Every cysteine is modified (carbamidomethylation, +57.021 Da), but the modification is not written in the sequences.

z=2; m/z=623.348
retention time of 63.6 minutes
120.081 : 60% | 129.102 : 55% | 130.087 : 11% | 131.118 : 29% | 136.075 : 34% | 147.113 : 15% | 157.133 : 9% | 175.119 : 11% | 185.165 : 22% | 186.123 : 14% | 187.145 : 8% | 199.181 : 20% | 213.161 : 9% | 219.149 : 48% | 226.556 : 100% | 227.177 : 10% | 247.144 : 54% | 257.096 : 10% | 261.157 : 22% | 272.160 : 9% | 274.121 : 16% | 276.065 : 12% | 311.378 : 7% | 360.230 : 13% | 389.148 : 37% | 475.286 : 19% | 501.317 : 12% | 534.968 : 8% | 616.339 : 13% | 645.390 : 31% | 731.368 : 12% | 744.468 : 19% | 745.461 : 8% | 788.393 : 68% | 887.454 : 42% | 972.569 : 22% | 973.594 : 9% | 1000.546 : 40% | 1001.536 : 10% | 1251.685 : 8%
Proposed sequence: LCDLVGITINK (confidence 99%)
Modifications: only the fixed ones | Monoisotopic mass: 1244.6799 Da | Explained intensity: 27% | Bond coverage: 7 of 10 | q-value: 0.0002 | Precursor neutral mass: 1244.681 Da
Marked peaks: 129.102 -> y1-H2O, 389.148 -> b3, 645.390 -> y6, 261.157 -> y2, 972.569 -> y9, 744.468 -> y7, 475.286 -> y4, 274.121 -> b2, 147.113 -> y1, 130.087 -> y1-NH3, 272.160 -> int GIT
Likely interfering peptide: FVIVGDDVAVGR [z=2] - 175.119 -> y1, 247.144 -> b2, 360.230 -> b3, 501.317 -> y5, 616.339 -> y6, 731.368 -> y7, 788.393 -> y8, 887.454 -> y9, 1000.546 -> y10

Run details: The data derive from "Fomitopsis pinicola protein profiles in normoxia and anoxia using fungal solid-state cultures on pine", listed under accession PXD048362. Sample organism: Fomitopsis pinicola. Protease: trypsin. Measurements were performed with Orbitrap Exploris 480 as the instrument.